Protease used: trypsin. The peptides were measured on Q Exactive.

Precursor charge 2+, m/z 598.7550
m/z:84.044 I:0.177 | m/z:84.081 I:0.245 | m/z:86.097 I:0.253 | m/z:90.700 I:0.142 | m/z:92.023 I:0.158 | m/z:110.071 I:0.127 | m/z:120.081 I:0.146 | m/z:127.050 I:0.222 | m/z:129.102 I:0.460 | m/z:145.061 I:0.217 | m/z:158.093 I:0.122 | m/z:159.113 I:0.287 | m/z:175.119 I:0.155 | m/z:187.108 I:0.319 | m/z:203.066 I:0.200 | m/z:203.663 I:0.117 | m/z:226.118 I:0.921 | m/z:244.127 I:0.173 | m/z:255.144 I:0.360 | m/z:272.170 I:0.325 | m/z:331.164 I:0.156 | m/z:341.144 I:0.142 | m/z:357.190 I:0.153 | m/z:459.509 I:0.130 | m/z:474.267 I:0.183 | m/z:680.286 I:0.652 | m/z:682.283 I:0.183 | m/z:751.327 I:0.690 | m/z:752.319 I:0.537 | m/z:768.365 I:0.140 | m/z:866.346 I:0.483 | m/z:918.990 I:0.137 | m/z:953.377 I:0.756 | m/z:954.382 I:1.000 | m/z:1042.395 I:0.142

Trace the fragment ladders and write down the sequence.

Precursor: m/z 598.7550; charge: 2+; neutral mass: 1195.495 Da.

y ions: C-terminus first, starting mass water plus a proton (19.018):
y1 175.119: +156.101 = R
y2 272.170: +97.051 = P
y4 474.267: +202.097 = a gap that fits A + M, or T + T (order open)
y6 680.286: +206.019 = a gap that fits C(+45.99) + G (order open)
y7 751.327: +71.041 = A
y8 866.346: +115.019 = D
y9 953.377: +87.031 = S
Mass difference, last y ion to MH+: 243.13 = a gap that fits D + K, or R + S (order open)

b ladder from the N-terminus, baseline proton = 1.007:
b2 145.061: +144.054 = a gap that fits G + S (order open)
b3 244.127: +99.066 = V
b4 331.164: +87.037 = S

So far the sequence reads <144.054>VSDA<206.019><202.097>PR, with masses in place of the unread parts.

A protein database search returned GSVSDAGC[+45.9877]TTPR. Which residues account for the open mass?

144.054 = GS (calculated 144.053)
206.019 = GC[+45.9877] (calculated 206.018)
202.097 = TT (calculated 202.095)
Calculated mass 1195.496 Da; observed 1195.495 Da.

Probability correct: 99%
Peak identities:
226.12: b3-H2O
953.38: y9
751.33: y7
680.29: y6
866.35: y8
255.14: y2-NH3
272.17: y2
187.11: SV internal
159.11: SV-CO internal
127.05: b2-H2O
145.06: b2
203.07: SD internal
474.27: y4
244.13: b3
331.16: b4
175.12: y1
158.09: y1-NH3